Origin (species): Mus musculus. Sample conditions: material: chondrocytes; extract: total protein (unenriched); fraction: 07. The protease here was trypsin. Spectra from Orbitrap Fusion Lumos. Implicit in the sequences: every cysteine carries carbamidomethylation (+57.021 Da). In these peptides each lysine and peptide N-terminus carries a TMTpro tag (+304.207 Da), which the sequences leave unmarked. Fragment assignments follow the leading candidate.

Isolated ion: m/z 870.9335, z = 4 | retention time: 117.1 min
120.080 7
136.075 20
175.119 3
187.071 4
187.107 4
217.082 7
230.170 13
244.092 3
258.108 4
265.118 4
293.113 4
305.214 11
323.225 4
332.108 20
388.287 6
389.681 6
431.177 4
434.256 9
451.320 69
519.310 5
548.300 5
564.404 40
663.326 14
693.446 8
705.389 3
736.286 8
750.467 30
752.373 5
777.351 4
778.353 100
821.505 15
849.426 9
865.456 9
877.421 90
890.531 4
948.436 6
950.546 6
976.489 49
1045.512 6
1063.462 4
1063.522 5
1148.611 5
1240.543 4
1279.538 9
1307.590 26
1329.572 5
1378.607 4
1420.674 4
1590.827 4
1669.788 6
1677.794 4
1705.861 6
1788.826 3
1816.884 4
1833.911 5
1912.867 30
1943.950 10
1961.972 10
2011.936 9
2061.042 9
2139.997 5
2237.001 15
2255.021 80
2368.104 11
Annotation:
- 136.075: immonium Y
- 187.071: GE internal
- 187.107: VS internal
- 217.082: SE internal
- 244.092: QD internal
- 258.108: EAG internal
- 265.118: YE-CO internal
- 293.113: YE internal
- 305.214: cleaved tag
- 332.108: SED internal
- 431.177: VSED internal
- 434.256: b1
- 451.320: y1
- 548.300: b2
- 564.404: y2
- 663.326: b3
- 693.446: y3
- 750.467: y4
- 778.353: b4
- 821.505: y5
- 849.426: a5
- 877.421: b5
- 950.546: y6
- 976.489: b6
- 1045.512: b7-H2O
- 1063.522: b7
- 1307.590: b9
- 1420.674: b10
- 1705.861: y12
- 1816.884: y13-NH3
- 1833.911: y13
- 1912.867: b14
- 1943.950: y14-H2O
- 1961.972: y14
- 2011.936: b15
- 2061.042: y15
- 2139.997: b16
- 2237.001: b17-H2O
- 2255.021: b17
- 2368.104: b18
Peptide: ENDDVVSEDLVQQDVQDLYEAGELK with a sodium ion in place of a proton (+21.982 Da); the site is not settled (prob. 90%)
Measured neutral mass: 3479.705 Da